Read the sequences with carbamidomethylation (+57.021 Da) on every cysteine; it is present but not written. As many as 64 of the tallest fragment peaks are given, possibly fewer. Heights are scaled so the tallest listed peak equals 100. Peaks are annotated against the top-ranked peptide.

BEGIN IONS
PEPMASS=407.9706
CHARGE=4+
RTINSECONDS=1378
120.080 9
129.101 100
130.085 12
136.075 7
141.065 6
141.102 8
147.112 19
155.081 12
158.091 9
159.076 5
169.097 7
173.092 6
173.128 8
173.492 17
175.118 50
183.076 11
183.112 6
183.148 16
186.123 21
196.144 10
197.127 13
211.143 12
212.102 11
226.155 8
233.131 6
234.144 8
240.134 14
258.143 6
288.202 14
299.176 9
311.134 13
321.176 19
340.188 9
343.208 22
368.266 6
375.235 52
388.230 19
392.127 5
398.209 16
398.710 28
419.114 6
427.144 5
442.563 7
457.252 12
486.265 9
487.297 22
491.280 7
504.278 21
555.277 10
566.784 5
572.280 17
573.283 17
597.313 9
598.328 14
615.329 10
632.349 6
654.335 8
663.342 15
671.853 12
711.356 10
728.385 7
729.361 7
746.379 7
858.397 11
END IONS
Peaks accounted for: {"y1 +R": 175.118, "y2 +L": 288.202, "y3 +S": 375.235, "y4 +E": 504.278, "y6 +NQ": 746.379, "y9++ +EKE": 566.784, "y11++ +PL": 671.853, "b2 +TG": 159.076, "y1-NH3": 158.091, "y4-H2O": 486.265, "y6-NH3": 729.361, "y7-NH3": 858.397, "y11-NH3++": 663.342, "b2-H2O": 141.065, "internal-PLE": 340.188}
Candidate peptides: {"TGKPLEKENQESLR": "secure"}
Modified residues: none
Chemical formula: C68H117N21O25
Calculated monoisotopic mass: 1627.8529 Da
Precursor mass error: +0.2 ppm
Bonds covered: 8 of 13
Protein's organism: Mus musculus
Neutral mass: 1627.853 Da
Order taken from the database: T1-G2, P4-L5, E6-E8, N9-Q10

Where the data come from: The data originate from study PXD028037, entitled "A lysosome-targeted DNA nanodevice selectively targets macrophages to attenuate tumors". Species sampled: Mus musculus. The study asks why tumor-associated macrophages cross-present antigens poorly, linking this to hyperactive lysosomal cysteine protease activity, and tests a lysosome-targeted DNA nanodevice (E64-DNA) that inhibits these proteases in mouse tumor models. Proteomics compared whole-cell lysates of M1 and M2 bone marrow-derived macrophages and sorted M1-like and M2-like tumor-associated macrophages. Proteins were cut into peptides with trypsin. Instrument: Orbitrap Fusion Lumos, HCD.